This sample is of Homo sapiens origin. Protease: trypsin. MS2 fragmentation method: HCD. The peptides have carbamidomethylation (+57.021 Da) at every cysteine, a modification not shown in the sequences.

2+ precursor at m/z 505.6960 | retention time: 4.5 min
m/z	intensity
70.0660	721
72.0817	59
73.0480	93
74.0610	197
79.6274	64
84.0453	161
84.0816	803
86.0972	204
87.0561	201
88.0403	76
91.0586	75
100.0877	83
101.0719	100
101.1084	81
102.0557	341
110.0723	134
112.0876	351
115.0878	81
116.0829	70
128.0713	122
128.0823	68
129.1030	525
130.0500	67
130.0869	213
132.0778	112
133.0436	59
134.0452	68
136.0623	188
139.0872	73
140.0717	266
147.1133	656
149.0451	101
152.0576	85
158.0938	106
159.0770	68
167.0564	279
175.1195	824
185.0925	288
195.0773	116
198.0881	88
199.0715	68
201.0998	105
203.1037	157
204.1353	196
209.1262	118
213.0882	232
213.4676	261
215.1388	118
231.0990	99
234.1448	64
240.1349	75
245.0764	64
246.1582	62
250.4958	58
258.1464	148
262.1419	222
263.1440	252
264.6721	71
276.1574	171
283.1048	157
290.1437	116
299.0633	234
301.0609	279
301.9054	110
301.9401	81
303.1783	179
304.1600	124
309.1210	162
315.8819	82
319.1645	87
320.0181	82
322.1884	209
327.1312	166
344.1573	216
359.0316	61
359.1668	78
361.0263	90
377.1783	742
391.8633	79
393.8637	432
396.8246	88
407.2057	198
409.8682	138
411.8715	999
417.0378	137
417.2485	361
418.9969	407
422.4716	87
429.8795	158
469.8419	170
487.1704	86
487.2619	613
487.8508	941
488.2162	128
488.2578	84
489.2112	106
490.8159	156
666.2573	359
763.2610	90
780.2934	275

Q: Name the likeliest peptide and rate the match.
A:
1) ETNCESDR - very likely, 95%

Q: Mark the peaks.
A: immonium T at 74.0610; immonium E-H2O at 84.0453; immonium N at 87.0561; immonium D at 88.0403; a1 at 102.0557; immonium R-NH3 at 112.0876; immonium C(cam) at 133.0436; y1-NH3 at 158.0938; y1 at 175.1195; a2 at 203.1037; b2-H2O at 213.0882; b2 at 231.0990; y2 at 290.1437; b3-H2O at 327.1312; y3-H2O at 359.1668; y3 at 377.1783; y4-H2O at 488.2162; y5 at 666.2573; y6-NH3 at 763.2610; y6 at 780.2934

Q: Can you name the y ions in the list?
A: y1, y2, y3, y5 and y6.

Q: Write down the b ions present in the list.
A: b2.